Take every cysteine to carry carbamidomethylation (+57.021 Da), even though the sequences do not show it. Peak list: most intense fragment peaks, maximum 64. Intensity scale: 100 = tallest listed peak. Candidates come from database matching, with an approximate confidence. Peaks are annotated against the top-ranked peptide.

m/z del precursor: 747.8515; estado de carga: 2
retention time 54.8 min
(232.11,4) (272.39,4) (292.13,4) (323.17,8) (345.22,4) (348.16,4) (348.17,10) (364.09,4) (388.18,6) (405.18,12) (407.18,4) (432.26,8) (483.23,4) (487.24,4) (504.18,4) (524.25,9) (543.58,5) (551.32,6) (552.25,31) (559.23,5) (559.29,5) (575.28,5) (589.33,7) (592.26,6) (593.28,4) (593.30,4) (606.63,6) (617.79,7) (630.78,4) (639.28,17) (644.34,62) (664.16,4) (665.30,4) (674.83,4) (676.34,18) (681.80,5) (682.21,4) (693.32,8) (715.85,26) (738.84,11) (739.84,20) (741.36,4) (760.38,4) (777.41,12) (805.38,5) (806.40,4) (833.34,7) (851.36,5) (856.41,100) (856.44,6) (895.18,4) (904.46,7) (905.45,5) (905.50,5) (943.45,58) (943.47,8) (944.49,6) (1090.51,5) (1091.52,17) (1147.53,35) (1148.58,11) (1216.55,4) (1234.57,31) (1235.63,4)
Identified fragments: 345.22 y3, 432.26 y4, 644.34 y6, 856.41 y8, 943.45 y9, 1090.51 y10, 1147.53 y11, 1234.57 y12, 617.79 y12 2+, 348.16 b3, 405.18 b4, 552.25 b5, 639.28 b6, 851.36 b8, 741.36 y7-H2O, 1216.55 y12-H2O, 575.28 b6-CH4SO, 833.34 b8-H2O, 524.25 a5, 715.85 precursor-CH4SO 2+, 738.84 precursor-H2O 2+, 292.13 internal SGF
Likeliest peptide: M[Oxidation]LSGFSPDPDSLGR
Confidence in the match: 99%
Mods: oxidation on M1
Formula: C63H99N17O23S
Mass error: +4.3 ppm
Intensity explained: 63%
Backbone bonds with an ion: 8 of 13
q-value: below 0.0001

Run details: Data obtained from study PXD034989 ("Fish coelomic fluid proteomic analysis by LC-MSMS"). The proteins were cleaved with trypsin. The mass spectrometer was timsTOF Pro.